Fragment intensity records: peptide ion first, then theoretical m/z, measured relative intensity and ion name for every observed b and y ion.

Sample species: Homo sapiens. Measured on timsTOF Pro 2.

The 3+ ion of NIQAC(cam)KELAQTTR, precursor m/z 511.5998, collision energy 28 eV
228.134 237 b2
356.193 228 b3
377.214 247 y3
427.230 376 b4
505.273 613 y4
553.785 317 y9(2+)
576.310 376 y5
589.303 485 y10(2+)
629.316 475 b11(2+)
653.333 722 y11(2+)
689.394 999 y6
715.356 633 b6
818.437 376 y7
844.398 603 b7
946.532 376 y8
1106.562 139 y9

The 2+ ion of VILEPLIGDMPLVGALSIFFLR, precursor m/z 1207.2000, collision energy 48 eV
435.271 799 y3
455.286 728 b4
582.340 999 y4
665.423 414 b6
778.507 328 b7
782.456 771 y6
950.556 157 b9
1081.596 171 b10
1332.804 143 y12
1635.893 385 y15

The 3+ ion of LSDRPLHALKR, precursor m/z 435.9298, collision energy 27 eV
303.214 219 y2
410.227 827 b7(2+)
416.298 437 y3
417.769 328 y7(2+)
445.746 562 b8(2+)
487.335 328 y4
495.820 827 y8(2+)
553.333 749 y9(2+)
569.304 375 b5
596.849 859 y10(2+)
624.394 359 y5
682.388 999 b6

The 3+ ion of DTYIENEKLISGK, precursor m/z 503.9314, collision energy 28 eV
404.250 690 y4
444.761 595 y8(2+)
509.282 975 y9(2+)
565.824 595 y10(2+)
645.429 999 y6
647.356 951 y11(2+)
774.472 880 y7
888.515 951 y8
1017.557 999 y9
1130.642 571 y10

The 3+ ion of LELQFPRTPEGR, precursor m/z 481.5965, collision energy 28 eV
232.140 50 y2
406.722 408 y7(2+)
458.236 268 y4
480.257 179 y8(2+)
484.277 104 b4
544.286 378 y9(2+)
559.283 139 y5
600.828 999 y10(2+)
665.349 527 y11(2+)
812.437 199 y7

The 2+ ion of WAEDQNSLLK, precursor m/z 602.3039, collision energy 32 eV
260.197 548 y2
387.166 301 b3
460.313 462 y4
574.356 999 y5
702.414 215 y6
817.441 612 y7
946.484 118 y8
1017.521 569 y9

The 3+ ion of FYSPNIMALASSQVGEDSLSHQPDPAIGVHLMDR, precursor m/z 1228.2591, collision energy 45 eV
311.139 557 b2
398.171 999 b3
893.457 807 y16(2+)
1108.593 711 y10
1230.579 500 b23(2+)
1288.092 461 b24(2+)
1288.114 230 y24(2+)
1323.632 634 y25(2+)
1380.174 384 y26(2+)
1686.819 192 y32(2+)

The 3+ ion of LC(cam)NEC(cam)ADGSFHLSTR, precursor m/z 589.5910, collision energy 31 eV
363.199 211 y3
510.249 423 y9(2+)
545.767 577 y10(2+)
613.342 403 y5
625.783 999 y11(2+)
690.304 884 y12(2+)
747.326 480 y13(2+)
827.341 941 y14(2+)
847.442 519 y7
904.464 922 y8
1019.490 864 y9
1090.528 423 y10
1250.558 941 y11

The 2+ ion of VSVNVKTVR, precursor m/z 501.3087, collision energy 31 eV
175.119 288 y1
274.187 164 y2
286.176 135 b3
375.235 401 y3
400.219 119 b4
499.287 226 b5
503.330 440 y4
602.398 305 y5
716.441 999 y6
728.430 62 b7
815.510 339 y7
827.499 310 b8
902.542 474 y8

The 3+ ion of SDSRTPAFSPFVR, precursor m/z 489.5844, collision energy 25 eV
274.187 258 y2
322.654 587 b6(2+)
358.172 824 b7(2+)
421.256 752 y3
518.309 731 y4
547.247 371 b5
605.341 412 y5
632.844 278 y11(2+)
715.337 999 b7
752.409 134 y6
862.405 443 b8
949.437 577 b9

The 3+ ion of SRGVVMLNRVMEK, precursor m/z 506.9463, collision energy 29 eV
276.155 474 y2
388.708 589 y6(2+)
445.250 269 y7(2+)
499.299 500 b5
507.287 628 b9(2+)
630.339 141 b6
662.365 423 y5
743.423 628 b7
776.408 551 y6
889.492 999 y7

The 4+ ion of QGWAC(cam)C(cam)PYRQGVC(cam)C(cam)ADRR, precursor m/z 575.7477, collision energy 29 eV
372.167 187 b3
443.204 656 b4
497.221 359 y8(2+)
561.251 640 y9(2+)
769.359 718 y12(2+)
849.375 999 y13(2+)
936.414 359 y7
1364.562 156 b11